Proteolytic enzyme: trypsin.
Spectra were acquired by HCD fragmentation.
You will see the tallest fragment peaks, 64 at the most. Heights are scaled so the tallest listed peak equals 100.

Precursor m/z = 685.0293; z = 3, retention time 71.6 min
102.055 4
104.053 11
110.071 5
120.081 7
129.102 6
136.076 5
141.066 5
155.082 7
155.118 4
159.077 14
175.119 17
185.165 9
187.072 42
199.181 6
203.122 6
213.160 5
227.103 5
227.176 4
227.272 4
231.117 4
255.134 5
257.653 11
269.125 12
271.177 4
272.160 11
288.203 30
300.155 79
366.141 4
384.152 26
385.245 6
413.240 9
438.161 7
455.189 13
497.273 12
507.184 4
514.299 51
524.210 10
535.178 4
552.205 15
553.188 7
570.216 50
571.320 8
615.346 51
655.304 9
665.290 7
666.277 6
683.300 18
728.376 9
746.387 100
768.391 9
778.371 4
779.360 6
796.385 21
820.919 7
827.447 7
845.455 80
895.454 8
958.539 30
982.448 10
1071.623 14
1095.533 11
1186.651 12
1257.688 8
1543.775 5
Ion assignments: 175.119 y1; 288.203 y2; 514.299 y4; 257.653 y4 2+; 615.346 y5; 746.387 y6; 845.455 y7; 958.539 y8; 1071.623 y9; 1186.651 y10; 1257.688 y11; 1543.775 y14; 820.919 y15 2+; 187.072 b2; 300.155 b3; 413.240 b4; 796.385 b8; 982.448 b10; 1095.533 b11; 271.177 y2-NH3; 497.273 y4-NH3; 728.376 y6-H2O; 827.447 y7-H2O; 778.371 b8-H2O; 779.360 b8-NH3; 159.077 a2; 272.160 a3; 385.245 a4; 768.391 a8; 155.082 PG internal; 185.165 LV-CO internal; 199.181 IL-CO internal; 203.122 VM-CO internal; 213.160 LV internal; 227.103 PE internal; 227.176 IL internal; 231.117 VM internal; 269.125 PGN internal; 384.152 PGND internal; 455.189 PGNDA internal; 570.216 PGNDAD internal; 102.055 E immonium; 104.053 M immonium
Matches:
#1 GEILPGNDADLLVMTPELR (0.99)
Mods: none; Monoisotopic mass: 2052.0561 Da; Intensity explained: 85%; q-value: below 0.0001; Measured neutral mass: 2052.066 Da